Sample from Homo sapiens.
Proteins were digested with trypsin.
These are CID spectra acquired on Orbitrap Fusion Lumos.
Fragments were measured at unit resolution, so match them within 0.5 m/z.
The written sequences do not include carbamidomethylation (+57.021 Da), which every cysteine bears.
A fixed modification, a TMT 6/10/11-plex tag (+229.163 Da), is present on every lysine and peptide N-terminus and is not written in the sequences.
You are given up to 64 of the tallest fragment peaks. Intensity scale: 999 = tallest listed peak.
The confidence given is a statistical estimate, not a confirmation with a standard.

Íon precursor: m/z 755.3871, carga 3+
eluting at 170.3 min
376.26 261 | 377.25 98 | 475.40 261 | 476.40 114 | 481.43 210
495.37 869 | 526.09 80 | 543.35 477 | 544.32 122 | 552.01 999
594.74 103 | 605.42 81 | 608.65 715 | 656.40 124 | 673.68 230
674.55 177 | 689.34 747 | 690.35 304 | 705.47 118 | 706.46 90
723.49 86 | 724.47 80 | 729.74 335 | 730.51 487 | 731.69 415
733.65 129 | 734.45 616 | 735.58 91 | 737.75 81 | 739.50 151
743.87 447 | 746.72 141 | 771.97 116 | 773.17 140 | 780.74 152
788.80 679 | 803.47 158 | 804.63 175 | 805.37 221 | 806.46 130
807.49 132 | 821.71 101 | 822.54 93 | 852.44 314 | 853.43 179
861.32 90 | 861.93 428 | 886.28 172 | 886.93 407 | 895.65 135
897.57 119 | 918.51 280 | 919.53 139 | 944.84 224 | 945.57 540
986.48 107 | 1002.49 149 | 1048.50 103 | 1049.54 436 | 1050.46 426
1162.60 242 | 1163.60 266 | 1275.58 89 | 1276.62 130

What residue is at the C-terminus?
R, arginine.

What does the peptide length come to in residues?
The peptide has 17 residues.

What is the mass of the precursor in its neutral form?
The calculation (m/z − 1.00728) × 3 returns 2263.139 Da.

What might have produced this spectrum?
NMVDYHLIMDM(ox)IPAISR (99%)

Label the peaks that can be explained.
543.35 → y5
656.40 → y6
803.47 → y7
918.51 → y8
1049.54 → y9
1162.60 → y10
1275.58 → y11
788.80 → y13++
526.09 → y13+++
895.65 → y15++
475.40 → b2
689.34 → b4
852.44 → b5
495.37 → b6++
552.01 → b7++
608.65 → b8++
805.37 → b11++
861.32 → b12++
945.57 → b14++
1002.49 → b15++
476.40 → b2 iso1
544.32 → y5 iso1
690.35 → b4 iso1
853.43 → b5 iso1
919.53 → y8 iso1